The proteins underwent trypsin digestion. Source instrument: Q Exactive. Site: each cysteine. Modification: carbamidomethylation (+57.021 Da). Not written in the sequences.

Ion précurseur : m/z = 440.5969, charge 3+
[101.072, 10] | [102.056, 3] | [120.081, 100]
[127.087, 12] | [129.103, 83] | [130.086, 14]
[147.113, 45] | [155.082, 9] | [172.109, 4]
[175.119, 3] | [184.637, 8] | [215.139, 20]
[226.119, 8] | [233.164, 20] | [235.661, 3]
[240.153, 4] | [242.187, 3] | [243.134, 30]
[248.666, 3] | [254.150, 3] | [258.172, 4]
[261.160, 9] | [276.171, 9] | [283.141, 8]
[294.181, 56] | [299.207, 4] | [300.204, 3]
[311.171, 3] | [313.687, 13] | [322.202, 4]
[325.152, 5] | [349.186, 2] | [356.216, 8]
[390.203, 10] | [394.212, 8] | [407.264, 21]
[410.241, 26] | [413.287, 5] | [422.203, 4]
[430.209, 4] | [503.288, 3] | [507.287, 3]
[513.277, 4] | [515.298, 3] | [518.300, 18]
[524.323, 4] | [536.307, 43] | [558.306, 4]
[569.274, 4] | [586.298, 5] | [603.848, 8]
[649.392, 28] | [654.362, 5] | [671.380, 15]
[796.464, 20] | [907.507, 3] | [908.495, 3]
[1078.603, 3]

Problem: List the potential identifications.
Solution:
#1 LKGPQFIELFK 0.99

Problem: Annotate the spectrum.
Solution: imm F (120.081) | y1-H2O (129.103) | y2 (294.181) | y1 (147.113) | y4 (536.307) | int. IE (243.134) | y5 (649.392) | y3 (407.264) | int. FI-CO (233.164) | y6 (796.464) | int. IE-CO (215.139) | y4-H2O (518.300) | b6 (671.380) | y1-NH3 (130.086) | int. GP-CO (127.087) | int. FIE (390.203) | imm Q (101.072) | y2-H2O (276.171) | int. GP (155.082) | int. FI (261.160) | int. PQ (226.119) | int. IEL (356.216) | int. GPQ (283.141) | y10++ (603.848) | b6-NH3 (654.362) | b5 (524.323) | int. GPQF (430.209) | b3 (299.207) | int. FIEL (503.288) | b2 (242.187) | b5-NH3++ (254.150) | b5-NH3 (507.287) | y9 (1078.603) | y7-NH3 (907.507) | imm E (102.056)

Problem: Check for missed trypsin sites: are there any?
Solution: It contains 1, located after K2.

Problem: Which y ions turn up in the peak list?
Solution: y1, y2, y3, y4, y5, y6, y9 and y10.